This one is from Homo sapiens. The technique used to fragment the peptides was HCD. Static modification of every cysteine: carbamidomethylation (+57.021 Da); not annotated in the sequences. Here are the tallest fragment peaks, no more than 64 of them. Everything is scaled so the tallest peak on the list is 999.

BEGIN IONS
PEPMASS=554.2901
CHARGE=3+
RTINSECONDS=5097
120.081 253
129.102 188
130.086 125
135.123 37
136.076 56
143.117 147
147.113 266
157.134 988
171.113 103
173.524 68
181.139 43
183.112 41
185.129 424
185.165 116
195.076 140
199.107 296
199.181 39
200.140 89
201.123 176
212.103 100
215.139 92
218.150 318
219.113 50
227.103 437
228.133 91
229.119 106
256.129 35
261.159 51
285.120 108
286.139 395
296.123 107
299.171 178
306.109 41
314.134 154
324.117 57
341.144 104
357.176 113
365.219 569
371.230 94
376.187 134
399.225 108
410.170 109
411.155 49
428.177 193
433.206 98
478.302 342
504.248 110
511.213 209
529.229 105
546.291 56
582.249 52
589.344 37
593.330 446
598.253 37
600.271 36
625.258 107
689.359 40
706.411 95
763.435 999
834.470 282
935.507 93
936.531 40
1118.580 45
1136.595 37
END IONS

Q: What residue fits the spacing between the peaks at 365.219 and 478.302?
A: Gap: 113.083 | Match: leucine or isoleucine (L/I) | Residue mass: 113.084

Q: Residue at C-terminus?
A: Lysine, K.

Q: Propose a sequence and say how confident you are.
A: ALNPESNTAGLDIFAK
Probability: 99%
Could also be: none found

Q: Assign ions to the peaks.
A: y7 at 763.435; a2 at 157.134; y3 at 365.219; y5 at 593.330; int(PE) at 227.103; b2 at 185.129; int(GLD) at 286.139; y4 at 478.302; y2 at 218.150; int(PE-28) at 199.107; y8 at 834.470; y1 at 147.113; F immonium at 120.081; int(NPES) at 428.177; y1-18 at 129.102; b3 at 299.171; y2-17 at 201.123; int(PES) at 314.134; int(GL-28) at 143.117; int(DIF) at 376.187; y1-17 at 130.086; int(AGLD) at 357.176; int(GLDI) at 399.225; int(PES-18) at 296.123; int(LD) at 229.119; int(PESNT) at 529.229; int(NPE) at 341.144; int(GL) at 171.113; int(NP) at 212.103; y6 at 706.411; int(LN) at 228.133; y2-18 at 200.140; int(IF) at 261.159; int(FA) at 219.113; y11-18 at 1118.580; y3(2+) at 183.112; y11 at 1136.595

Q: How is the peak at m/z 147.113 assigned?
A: m/z 147.113 = y1; the last residue (K), charge 1+.

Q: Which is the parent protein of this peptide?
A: Chloride intracellular channel protein 1 (CLIC1, O00299), residues 98 to 113.

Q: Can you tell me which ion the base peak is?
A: It is y7 at m/z 763.435: the last 7 residues (GLDIFAK), charge 1+.